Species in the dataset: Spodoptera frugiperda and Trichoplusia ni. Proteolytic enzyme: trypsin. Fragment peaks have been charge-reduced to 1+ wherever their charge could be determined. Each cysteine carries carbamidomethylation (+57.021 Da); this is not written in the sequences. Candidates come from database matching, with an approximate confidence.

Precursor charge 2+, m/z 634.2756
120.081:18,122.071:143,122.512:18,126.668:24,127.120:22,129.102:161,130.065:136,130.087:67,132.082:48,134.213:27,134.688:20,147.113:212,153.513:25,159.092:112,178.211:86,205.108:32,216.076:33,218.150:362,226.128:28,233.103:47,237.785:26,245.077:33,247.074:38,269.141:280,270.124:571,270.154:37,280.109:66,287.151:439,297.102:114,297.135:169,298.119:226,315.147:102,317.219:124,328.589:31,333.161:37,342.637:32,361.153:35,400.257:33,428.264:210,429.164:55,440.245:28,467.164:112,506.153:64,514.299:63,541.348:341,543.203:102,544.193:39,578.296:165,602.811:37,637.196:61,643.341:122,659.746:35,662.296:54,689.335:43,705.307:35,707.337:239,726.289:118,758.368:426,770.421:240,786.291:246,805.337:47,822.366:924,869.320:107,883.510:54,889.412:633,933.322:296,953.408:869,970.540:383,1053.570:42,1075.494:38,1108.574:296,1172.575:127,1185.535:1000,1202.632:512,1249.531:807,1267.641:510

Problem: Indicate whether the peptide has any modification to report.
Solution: Yes, modified as follows: oxidation on M7.

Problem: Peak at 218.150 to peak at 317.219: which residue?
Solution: That is a gap of 99.069, so it matches valine (V) (residue mass 99.068).

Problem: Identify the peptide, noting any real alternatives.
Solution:
1. QWMDENM[Oxidation]VAK (99%)

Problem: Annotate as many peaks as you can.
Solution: 822.366 y7 | 953.408 y8 | 889.412 y8-CH4SO | 287.151 a2 | 758.368 y7-CH4SO | 218.150 y2 | 933.322 b7-H2O | 786.291 b6-H2O | 707.337 y6 | 298.119 b2-NH3 | 147.113 y1 | 297.135 b2-H2O | 578.296 y5 | 129.102 y1-H2O | 317.219 y3 | 643.341 y6-CH4SO | 159.092 imm(W) | 315.147 b2 | 543.203 b4-H2O | 130.087 y1-NH3 | 506.153 internal DENM[Oxidation] | 514.299 y5-CH4SO | 429.164 b3-NH3 | 805.337 y7-NH3 | 689.335 y6-H2O | 544.193 b4-NH3 | 1075.494 y9-CH4SO | 361.153 internal NM[Oxidation]V | 400.257 y4-CH4SO

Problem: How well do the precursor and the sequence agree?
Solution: theoretical_mz=634.2759; error=-0.5 ppm.